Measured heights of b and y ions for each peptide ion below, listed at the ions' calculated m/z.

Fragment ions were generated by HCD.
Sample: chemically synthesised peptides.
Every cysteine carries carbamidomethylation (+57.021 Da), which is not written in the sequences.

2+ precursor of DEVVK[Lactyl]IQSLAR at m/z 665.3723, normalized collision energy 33
175.119 999 y1
245.077 733 b2
246.156 661 y2
344.145 366 b3
359.240 60 y3
443.214 48 b4
446.272 174 y4
574.331 421 y5
687.415 615 y6
887.531 691 y7
986.599 550 y8
1085.668 126 y9

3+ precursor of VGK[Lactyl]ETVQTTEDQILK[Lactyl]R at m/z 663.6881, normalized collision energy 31
175.119 999 y1
244.663 63 y3++
301.205 43 y4++
343.690 45 b6++
357.213 311 b3
375.235 596 y2
407.719 61 b7++
458.243 139 b8++
486.256 135 b4
487.269 101 y7++
488.319 990 y3
587.304 276 b5
588.317 62 y9++
601.403 484 y4
630.801 46 b11++
686.372 296 b6
729.462 387 y5
752.404 53 y12++
814.430 134 b7
844.489 630 y6
915.478 37 b8
973.531 417 y7
1074.579 246 y8
1175.627 227 y9
1303.685 7 y10
1388.654 21 b12
1402.754 21 y11

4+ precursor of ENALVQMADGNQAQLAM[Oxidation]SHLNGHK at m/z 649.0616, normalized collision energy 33
147.113 359 y1
244.093 448 b2
284.172 151 y2
315.130 999 b3
341.193 192 y3
396.709 59 y7++
428.214 662 b4
455.236 388 y4
470.227 118 y8++
505.745 475 y9++
527.282 470 b5
562.287 495 y10++
568.320 292 y5
626.317 282 y11++
655.341 428 b6
661.835 609 y12++
705.379 252 y6
725.865 107 y13++
760.372 105 y21+++
782.886 77 y14++
786.381 175 b7
792.411 485 y7
811.397 349 y15++
857.419 80 b8
868.910 450 y16++
904.429 320 y17++
939.447 324 y8
969.949 130 y18++
972.445 114 b9
1010.484 545 y9
1123.568 396 y10
1251.626 173 y11
1322.663 177 y12

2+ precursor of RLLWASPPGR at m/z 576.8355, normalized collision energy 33
175.119 999 y1
232.140 65 y2
270.192 72 b2
383.277 79 b3
426.246 196 y4
513.278 198 y5
569.356 79 b4
584.315 241 y6
640.393 175 b5
727.425 767 b6
770.394 320 y7
883.478 249 y8
978.552 265 b9
996.562 518 y9

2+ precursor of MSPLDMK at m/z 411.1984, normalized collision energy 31
147.113 253 y1
219.080 327 b2
278.153 488 y2
302.162 469 y5++
316.133 11 b3
345.678 31 y6++
393.180 374 y3
429.217 109 b4
506.264 128 y4
544.244 59 b5
603.317 999 y5
690.349 411 y6

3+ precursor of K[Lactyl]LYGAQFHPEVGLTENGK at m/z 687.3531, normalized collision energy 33
147.113 178 y1
204.134 237 y2
314.207 366 b2
318.177 221 y3
447.220 98 y4
477.271 139 b3
522.272 53 y10++
534.292 24 b4
548.267 169 y5
590.801 103 y11++
605.329 21 b5
661.352 23 y6
664.336 23 y12++
700.354 20 b12++
718.373 186 y7
733.388 38 b6
763.884 89 y14++
792.394 296 y15++
817.441 111 y8
873.926 580 y16++
930.468 69 y17++
946.484 64 y9
1017.515 25 b8
1043.537 999 y10
1180.596 177 y11
1327.664 74 y12

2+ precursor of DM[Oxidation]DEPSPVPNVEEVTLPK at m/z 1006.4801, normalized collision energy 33
147.113 454 y1
244.166 427 y2
263.070 999 b2
378.097 928 b3
507.139 605 b4
1125.615 995 y10
1321.736 503 y12
1505.821 501 y14

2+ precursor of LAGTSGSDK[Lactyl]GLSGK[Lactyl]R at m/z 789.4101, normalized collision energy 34
175.119 205 y1
185.128 329 b2
242.150 157 b3
343.198 86 b4
375.235 66 y2
430.230 24 b5
432.257 278 y3
445.259 20 y7++
502.772 26 y8++
519.289 650 y4
618.315 58 y11++
632.373 163 y5
689.394 934 y6
697.350 35 y13++
889.426 18 b9
889.510 575 y7
1004.537 409 y8
1091.569 377 y9
1148.591 872 y10
1235.623 999 y11
1336.670 151 y12
1393.692 486 y13
1464.729 104 y14

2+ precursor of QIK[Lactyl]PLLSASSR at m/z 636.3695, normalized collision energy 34
175.119 151 y1
242.150 80 b2
349.183 16 y3
415.740 51 y8++
420.220 28 y4
442.266 83 b3
507.252 112 y5
515.798 57 y9++
620.336 119 y6
733.420 71 y7
830.473 999 y8
1030.589 241 y9